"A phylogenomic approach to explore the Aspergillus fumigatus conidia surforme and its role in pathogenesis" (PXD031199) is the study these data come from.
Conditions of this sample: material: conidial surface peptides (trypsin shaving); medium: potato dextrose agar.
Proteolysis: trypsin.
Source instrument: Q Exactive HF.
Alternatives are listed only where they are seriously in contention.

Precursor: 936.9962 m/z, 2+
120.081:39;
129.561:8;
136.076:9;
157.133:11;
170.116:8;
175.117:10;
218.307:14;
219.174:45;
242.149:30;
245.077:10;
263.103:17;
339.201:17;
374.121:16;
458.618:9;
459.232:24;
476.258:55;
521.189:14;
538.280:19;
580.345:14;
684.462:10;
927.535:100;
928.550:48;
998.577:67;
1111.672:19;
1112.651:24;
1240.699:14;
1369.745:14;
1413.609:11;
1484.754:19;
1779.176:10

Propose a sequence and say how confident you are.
{"AGLFDEEIAPIQLPGFR": "very strong"}

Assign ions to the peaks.
120.081 Imm-F
175.117 y1+
242.149 b3+
245.077 int(DE)
263.103 int(FD)
339.201 int(PIQ)
374.121 int(DEE)
459.232 y4-NH3+
476.258 y4+
521.189 int(FDEE)
927.535 y8+
998.577 y9+
1111.672 y10+
1240.699 y11+
1369.745 y12+
1484.754 y13+

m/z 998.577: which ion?
Ion y9+ is the peak at m/z 998.577: the last 9 residues (APIQLPGFR), charge 1+.

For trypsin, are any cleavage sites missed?
It has none.

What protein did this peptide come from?
Acetyl-CoA acetyltransferase erg10B, cytosolic (erg10B, Q4WCL5, Aspergillus fumigatus), residues 196 to 212; the same sequence is also encoded elsewhere (other genes: 4).

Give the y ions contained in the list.
y1, y4, y8, y9, y10, y11, y12 and y13.